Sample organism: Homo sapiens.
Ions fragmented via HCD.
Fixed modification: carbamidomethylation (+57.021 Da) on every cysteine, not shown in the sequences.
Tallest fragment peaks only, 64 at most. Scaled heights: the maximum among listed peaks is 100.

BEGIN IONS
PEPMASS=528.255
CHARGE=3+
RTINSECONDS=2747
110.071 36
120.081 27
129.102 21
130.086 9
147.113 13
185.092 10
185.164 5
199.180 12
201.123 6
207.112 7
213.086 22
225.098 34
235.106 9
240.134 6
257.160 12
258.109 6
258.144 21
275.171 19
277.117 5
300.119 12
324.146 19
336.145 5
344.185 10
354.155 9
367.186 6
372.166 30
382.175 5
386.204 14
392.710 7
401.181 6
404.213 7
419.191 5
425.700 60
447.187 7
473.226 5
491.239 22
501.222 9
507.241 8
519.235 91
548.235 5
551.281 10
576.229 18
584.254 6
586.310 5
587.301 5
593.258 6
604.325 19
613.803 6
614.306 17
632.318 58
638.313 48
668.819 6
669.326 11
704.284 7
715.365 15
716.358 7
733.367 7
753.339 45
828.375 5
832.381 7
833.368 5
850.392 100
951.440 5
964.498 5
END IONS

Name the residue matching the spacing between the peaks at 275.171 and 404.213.
A difference of 129.042 is observed; it matches glutamate (E), residue mass 129.043.

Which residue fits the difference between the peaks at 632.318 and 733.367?
The gap amounts to 101.049; the matching residue is threonine (T) at residue mass 101.048.

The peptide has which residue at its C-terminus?
Lysine (K)

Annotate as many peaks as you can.
147.11 (y1 +K); 275.17 (y2 +Q); 404.21 (y3 +E); 551.28 (y4 +F); 638.31 (y5 +S); 753.34 (y6 +D); 850.39 (y7 +P); 425.70 (y7^2+); 951.44 (y8 +T); 225.10 (b2 +HS); 372.17 (b3 +F); 519.24 (b4 +F); 632.32 (b5 +L); 733.37 (b6 +T); 367.19 (b6^2+); 473.23 (b8^2+ +PD); 129.10 (y1-H2O); 130.09 (y1-NH3); 257.16 (y2-H2O); 258.14 (y2-NH3); 386.20 (y3-H2O); 832.38 (y7-H2O); 833.37 (y7-NH3); 354.16 (b3-H2O); 501.22 (b4-H2O); 614.31 (b5-H2O); 491.24 (a4); 604.33 (a5); 185.09 (internal PD-CO); 207.11 (internal SF-CO); 213.09 (internal PD); 235.11 (internal SF); 258.11 (internal EQ); 277.12 (internal FE); 300.12 (internal PDS); 382.18 (internal SFF); 447.19 (internal PDSF); 576.23 (internal PDSFE); 704.28 (internal PDSFEQ); 110.07 (imm(H)); 120.08 (imm(F))

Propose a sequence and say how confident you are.
HSFFLTPDSFEQK
Estimated probability: 0.99

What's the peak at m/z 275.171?
The ion y2 accounts for m/z 275.171: the last 2 residues (QK), charge 1+.

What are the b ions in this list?
b2, b3, b4, b5, b6 and b8.

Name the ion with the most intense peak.
Assignment for m/z 850.392: y7, i.e. the last 7 residues (PDSFEQK), charge 1+.